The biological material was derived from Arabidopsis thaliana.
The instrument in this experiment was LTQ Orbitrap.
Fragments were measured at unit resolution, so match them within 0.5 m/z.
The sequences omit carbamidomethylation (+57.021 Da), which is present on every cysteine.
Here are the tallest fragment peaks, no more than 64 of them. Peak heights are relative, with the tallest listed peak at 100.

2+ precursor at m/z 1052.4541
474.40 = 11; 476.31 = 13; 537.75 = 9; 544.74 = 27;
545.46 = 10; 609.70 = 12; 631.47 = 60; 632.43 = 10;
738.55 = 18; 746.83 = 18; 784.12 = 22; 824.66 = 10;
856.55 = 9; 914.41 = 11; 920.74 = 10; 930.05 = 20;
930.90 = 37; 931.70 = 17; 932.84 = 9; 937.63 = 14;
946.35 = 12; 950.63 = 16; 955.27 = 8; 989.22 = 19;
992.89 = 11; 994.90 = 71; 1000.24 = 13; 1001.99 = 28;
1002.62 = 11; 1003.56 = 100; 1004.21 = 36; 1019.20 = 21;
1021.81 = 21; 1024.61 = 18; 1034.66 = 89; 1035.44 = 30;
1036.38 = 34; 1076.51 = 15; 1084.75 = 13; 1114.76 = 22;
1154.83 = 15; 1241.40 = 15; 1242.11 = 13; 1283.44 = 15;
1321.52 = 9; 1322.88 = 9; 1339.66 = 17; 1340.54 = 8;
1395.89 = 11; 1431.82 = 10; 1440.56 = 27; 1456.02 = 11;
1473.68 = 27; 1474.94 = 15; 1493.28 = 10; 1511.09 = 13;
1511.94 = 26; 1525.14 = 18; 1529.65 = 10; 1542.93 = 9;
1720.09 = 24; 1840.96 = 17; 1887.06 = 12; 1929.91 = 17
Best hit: TSGFTVATGQGS[Phospho]PSDSPGTNR, probability 98%
PTMs: phosphorylation on S12; Formula: C82H131N26O37P; Calculated mass: 2102.8906 Da; Mass error: +1.4 ppm; Explained intensity: 32%; Residues whose order the peaks leave open: T1-G3, T5-V6, G9-Q10, G11-D15, P17-N20
Ions assigned:
1003.56 precursor-98^2
631.47 y6
544.74 y5
1473.68 b15
1440.56 y14
1511.94 y15
930.05 y18^2
1929.91 b20
1840.96 y18-18
1339.66 y13
950.63 b10
1154.83 y11
476.31 b5-18
632.43 y6 isotope
856.55 y17^2
1542.93 b16-18
1340.54 y13 isotope